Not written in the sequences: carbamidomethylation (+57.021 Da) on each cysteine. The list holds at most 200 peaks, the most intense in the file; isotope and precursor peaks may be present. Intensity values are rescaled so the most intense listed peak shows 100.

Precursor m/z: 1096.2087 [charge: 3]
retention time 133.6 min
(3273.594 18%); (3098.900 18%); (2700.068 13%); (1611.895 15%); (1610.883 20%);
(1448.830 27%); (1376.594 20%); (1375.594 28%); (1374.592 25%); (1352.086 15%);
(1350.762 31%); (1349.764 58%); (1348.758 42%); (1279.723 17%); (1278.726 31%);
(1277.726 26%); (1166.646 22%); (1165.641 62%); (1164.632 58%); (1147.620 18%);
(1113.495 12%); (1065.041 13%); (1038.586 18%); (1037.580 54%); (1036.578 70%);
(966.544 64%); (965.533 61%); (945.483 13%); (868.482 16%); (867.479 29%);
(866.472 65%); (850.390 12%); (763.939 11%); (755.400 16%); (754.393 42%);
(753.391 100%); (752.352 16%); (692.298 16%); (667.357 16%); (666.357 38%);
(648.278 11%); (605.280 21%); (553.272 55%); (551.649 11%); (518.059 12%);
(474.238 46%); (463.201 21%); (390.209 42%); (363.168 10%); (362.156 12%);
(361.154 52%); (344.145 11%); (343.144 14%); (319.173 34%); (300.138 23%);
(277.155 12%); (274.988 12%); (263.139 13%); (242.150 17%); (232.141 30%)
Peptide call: MTQIMFETFTM[Oxidation]PAMYVAIQAVLSLYASGR (0.50) or MTQIMFETFTMPAM[Oxidation]YVAIQAVLSLYASGR (0.45)
Precursor neutral mass: 3285.604 Da
Labelled peaks (first sequence):
| m/z | ion |
|---|---|
| 232.141 | y2 |
| 319.173 | y3 |
| 390.209 | y4 |
| 553.272 | y5 |
| 666.357 | y6 |
| 753.391 | y7 |
| 866.472 | y8 |
| 965.533 | y9 |
| 1036.578 | y10 |
| 1164.632 | y11 |
| 1277.726 | y12 |
| 1348.758 | y13 |
| 1610.883 | y15 |
| 361.154 | b3 |
| 474.238 | b4 |
| 605.280 | b5 |
| 752.352 | b6 |
| 1147.620 | y11-NH3 |
| 343.144 | b3-H2O |
| 242.150 | internal QI |
| 263.139 | internal YV |
| 277.155 | internal LY |
| 300.138 | internal PAM |
| 463.201 | internal PAMY |
| 362.156 | b3 iso1 |
| 667.357 | y6 iso1 |
| 754.393 | y7 iso1 |
| 755.400 | y7 iso2 |
| 867.479 | y8 iso1 |
| 868.482 | y8 iso2 |
| 966.544 | y9 iso1 |
| 1037.580 | y10 iso1 |
| 1038.586 | y10 iso2 |
| 1165.641 | y11 iso1 |
| 1166.646 | y11 iso2 |
| 1278.726 | y12 iso1 |
| 1279.723 | y12 iso2 |
| 1349.764 | y13 iso1 |
| 1350.762 | y13 iso2 |
| 1611.895 | y15 iso1 |

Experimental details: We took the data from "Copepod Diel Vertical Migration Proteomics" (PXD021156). Sample conditions: organism: Pleuromamma xiphias; material: whole body (single copepod); setting: open ocean, subtropical Atlantic, plankton tow. The proteins were cleaved with trypsin. Instrument: Q Exactive, HCD.